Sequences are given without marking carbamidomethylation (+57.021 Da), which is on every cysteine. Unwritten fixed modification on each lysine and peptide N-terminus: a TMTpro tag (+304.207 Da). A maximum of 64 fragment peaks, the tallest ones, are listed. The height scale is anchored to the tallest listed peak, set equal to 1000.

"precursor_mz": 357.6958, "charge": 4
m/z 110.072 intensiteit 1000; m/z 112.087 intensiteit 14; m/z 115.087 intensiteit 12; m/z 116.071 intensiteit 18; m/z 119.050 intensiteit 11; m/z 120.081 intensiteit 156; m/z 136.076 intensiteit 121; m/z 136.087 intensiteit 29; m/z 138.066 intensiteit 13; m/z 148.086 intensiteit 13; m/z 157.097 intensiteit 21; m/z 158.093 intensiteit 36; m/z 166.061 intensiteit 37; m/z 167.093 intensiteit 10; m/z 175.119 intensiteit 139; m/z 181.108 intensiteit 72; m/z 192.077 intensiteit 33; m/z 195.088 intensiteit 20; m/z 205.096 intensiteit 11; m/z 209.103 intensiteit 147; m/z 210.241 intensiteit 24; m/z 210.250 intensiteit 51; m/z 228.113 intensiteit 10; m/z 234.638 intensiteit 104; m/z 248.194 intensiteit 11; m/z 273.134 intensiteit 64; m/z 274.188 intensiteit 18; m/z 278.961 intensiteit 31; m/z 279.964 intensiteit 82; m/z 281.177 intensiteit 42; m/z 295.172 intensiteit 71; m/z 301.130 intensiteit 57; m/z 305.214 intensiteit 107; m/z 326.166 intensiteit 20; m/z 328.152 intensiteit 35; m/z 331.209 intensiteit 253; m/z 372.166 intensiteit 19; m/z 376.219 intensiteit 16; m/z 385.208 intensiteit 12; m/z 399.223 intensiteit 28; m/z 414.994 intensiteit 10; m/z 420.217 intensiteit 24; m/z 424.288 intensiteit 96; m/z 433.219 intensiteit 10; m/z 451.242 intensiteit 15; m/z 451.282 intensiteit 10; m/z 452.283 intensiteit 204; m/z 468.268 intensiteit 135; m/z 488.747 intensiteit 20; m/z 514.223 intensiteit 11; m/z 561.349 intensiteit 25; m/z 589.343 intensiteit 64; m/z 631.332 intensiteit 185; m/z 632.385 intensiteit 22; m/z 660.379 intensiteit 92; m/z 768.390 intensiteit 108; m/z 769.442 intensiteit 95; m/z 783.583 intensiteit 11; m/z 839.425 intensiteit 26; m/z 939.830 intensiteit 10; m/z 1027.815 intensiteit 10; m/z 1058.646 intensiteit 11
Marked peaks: {"y(1)": 175.119, "y(2)": 274.188, "y(3)": 331.209, "y(4)": 468.268, "y(4)(2+)": 234.638, "y(5)": 631.332, "y(6)": 768.390, "y(7)": 839.425, "y(7)(2+)": 420.217, "y(8)(2+)": 488.747, "y(8)(3+)": 326.166, "b(1)": 452.283, "b(2)": 589.343, "b(2)(2+)": 295.172, "b(3)": 660.379, "b(4)(2+)": 399.223, "y(1)-NH3": 158.093, "y(4)-NH3": 451.242, "a(1)": 424.288, "a(2)": 561.349, "a(3)": 632.385, "GV internal": 157.097, "HG-CO internal": 167.093, "HA-CO internal": 181.108, "HG internal": 195.088, "HA internal": 209.103, "HY-CO internal": 273.134, "HY internal": 301.130, "AHY internal": 372.166, "immonium H": 110.072, "immonium R-NH3": 112.087, "immonium F": 120.081, "immonium Y": 136.076, "cleaved tag": 305.214}
Best candidate: FHAHYHGVR, firm, 99%
Elemental formula: C60[13C]7H95N19[15N]2O14
Precursor mass error: -0.1 ppm
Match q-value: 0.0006
From protein: SPATS2-like protein isoform X1 (SPATS2L, A0A9F3QV29)
Precursor neutral mass: 1426.754 Da
Residues whose order the peaks leave open: none

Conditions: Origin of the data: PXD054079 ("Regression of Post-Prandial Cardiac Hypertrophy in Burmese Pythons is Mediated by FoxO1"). The sample originates from Python bivittatus. The sample: material: heart ventricle tissue; mixed: pooled feeding timepoints (TMT multiplex). Protein cleavage by trypsin. What were the spectra measured on? Q Exactive HF-X. Fragments with a clear isotope pattern were recalculated as singly charged ions.